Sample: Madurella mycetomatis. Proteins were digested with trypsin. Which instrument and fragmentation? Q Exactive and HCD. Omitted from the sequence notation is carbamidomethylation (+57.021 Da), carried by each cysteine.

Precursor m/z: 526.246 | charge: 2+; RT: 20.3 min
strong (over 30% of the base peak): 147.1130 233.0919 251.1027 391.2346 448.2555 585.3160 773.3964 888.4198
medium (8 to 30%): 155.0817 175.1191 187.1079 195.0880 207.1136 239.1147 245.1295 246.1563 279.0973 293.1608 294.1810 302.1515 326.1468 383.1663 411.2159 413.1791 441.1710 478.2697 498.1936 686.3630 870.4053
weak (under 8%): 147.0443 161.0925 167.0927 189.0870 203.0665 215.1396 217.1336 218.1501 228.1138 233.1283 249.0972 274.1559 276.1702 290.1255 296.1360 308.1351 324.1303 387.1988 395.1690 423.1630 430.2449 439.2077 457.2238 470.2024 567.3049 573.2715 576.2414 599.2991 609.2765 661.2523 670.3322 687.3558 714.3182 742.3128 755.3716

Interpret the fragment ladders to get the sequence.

The 2+ precursor at m/z 526.246 corresponds to a neutral mass of 1050.477 Da.

The y ladder begins at 19.018 (water plus a proton) and is read from the C-terminus:
y1 147.1130: +128.0952 = K
y2 294.1810: +147.0680 = F
y3 391.2346: +97.0536 = P
y4 448.2555: +57.0209 = G
y5 585.3160: +137.0605 = H
y6 686.3630: +101.0470 = T
y7 773.3964: +87.0334 = S
y8 888.4198: +115.0234 = D
Last y -> MH+ (whole peptide): 163.06 = Y

For the b series, read from the N-terminus and start from a proton (1.007):
b2 279.0973: +278.0900 = perhaps D + Y, or F + M, or M + M(+15.99) (order unknown)
b ion 661.2523: +382.1550 = a stretch that the mass alone does not identify
Gap between the last b ion and the whole peptide (MH+, less water): 372.22 = a stretch that the mass alone does not identify

YDSTHGPFK is the matched peptide, and its calculated mass is 1050.477 Da.

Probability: 0.99
Ion assignments: 147.1130 y1, 294.1810 y2, 391.2346 y3, 448.2555 y4, 585.3160 y5, 293.1608 y5^2+, 686.3630 y6, 773.3964 y7, 387.1988 y7^2+, 888.4198 y8, 279.0973 b2, 661.2523 b6, 276.1702 y2-H2O, 430.2449 y4-H2O, 870.4053 y8-H2O, 251.1027 a2, 155.0817 internal-GP, 161.0925 internal-ST-CO, 167.0927 internal-HG-CO, 189.0870 internal-ST, 195.0880 internal-HG, 203.0665 internal-DS, 217.1336 internal-PF-CO, 239.1147 internal-TH, 245.1295 internal-PF, 296.1360 internal-THG, 302.1515 internal-GPF, 308.1351 internal-STH-H2O, 326.1468 internal-STH, 383.1663 internal-STHG, 439.2077 internal-HGPF, 441.1710 internal-DSTH